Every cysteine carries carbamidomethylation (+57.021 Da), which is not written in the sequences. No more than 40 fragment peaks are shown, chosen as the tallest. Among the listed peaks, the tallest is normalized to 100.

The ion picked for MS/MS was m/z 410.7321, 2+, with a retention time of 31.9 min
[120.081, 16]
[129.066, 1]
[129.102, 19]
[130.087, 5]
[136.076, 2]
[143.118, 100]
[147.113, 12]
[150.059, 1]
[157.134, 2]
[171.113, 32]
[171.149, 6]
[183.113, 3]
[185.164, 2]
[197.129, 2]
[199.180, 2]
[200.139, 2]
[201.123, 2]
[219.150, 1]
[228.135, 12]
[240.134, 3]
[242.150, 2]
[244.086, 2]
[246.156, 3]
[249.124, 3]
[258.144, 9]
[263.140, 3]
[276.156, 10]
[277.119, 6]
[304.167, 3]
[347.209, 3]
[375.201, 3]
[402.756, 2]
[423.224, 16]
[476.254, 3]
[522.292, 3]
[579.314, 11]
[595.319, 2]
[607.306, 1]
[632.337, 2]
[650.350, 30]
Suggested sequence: GLAGVFEK (confidence 99%)
Chemical formula: C38H61N9O11 | Precursor mass error: +0.7 ppm | Backbone bonds with an ion: 6 of 7 | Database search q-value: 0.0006
Matched peaks: imm F 120.08 | internal AG 129.07 | y_1-H2O 129.10 | y_1-NH3 130.09 | a_2 143.12 | y_1 147.11 | b_2 171.11 | internal AGV 228.14 | b_3 242.15 | internal FE-CO 249.12 | y_2-H2O 258.14 | y_2 276.16 | internal FE 277.12 | internal GVF 304.17 | internal AGVF 375.20 | y_3 423.22 | y_4 522.29 | y_5 579.31 | y_6-H2O 632.34 | y_6 650.35

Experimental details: Digestion of the proteins employed trypsin. Setup: Q Exactive HF, HCD.